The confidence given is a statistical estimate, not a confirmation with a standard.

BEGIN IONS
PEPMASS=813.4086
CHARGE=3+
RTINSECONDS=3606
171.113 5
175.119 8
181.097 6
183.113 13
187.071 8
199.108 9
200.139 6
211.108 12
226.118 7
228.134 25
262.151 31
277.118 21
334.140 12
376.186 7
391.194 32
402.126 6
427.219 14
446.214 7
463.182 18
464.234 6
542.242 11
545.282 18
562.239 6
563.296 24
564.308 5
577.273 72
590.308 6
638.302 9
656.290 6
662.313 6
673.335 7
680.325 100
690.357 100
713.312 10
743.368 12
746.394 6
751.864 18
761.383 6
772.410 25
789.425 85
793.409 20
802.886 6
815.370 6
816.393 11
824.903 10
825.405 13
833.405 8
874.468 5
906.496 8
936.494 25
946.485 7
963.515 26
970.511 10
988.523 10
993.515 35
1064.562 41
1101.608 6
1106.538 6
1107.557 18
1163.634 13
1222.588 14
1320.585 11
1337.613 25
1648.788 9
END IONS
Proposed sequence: LNPQHTVPTIDDNGFVLWESR (99%)
Chemical formula: C109H164N30O34; Calculated mass: 2437.2026 Da; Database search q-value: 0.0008; Species: Psylliodes chrysocephalus; Residues whose order the peaks leave open: L1-N2, P3-H5, T6-V7, P8-T9
Explained peaks: 171.113 (internal-PT-CO), 175.119 (y1), 181.097 (internal-PT-H2O), 199.108 (internal-PT), 200.139 (a2), 211.108 (b2-NH3), 226.118 (internal-PQ), 228.134 (b2), 262.151 (y2), 391.194 (y3), 402.126 (internal-DDNG), 427.219 (internal-PTID), 542.242 (internal-PTIDD), 545.282 (y9-H2O++), 563.296 (internal-PQHTV), 577.273 (y4), 590.308 (b5), 656.290 (internal-PTIDDN), 673.335 (b6-H2O), 690.357 (y5), 751.864 (b14++), 772.410 (b7-H2O), 789.425 (y6), 816.393 (b15-H2O++), 824.903 (y14++), 825.405 (b15++), 936.494 (y7), 970.511 (b9-H2O), 988.523 (b9), 993.515 (y8), 1101.608 (b10), 1107.557 (y9), 1222.588 (y10), 1320.585 (y11-NH3), 1337.613 (y11), 1648.788 (y14)

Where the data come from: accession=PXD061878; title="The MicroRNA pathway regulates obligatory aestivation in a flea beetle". Species: Psylliodes chrysocephalus. Experimental condition: material: whole body, adult females (pool of 4). The digest was prepared with trypsin. Peptides were fragmented with HCD and the spectra were recorded on Q Exactive.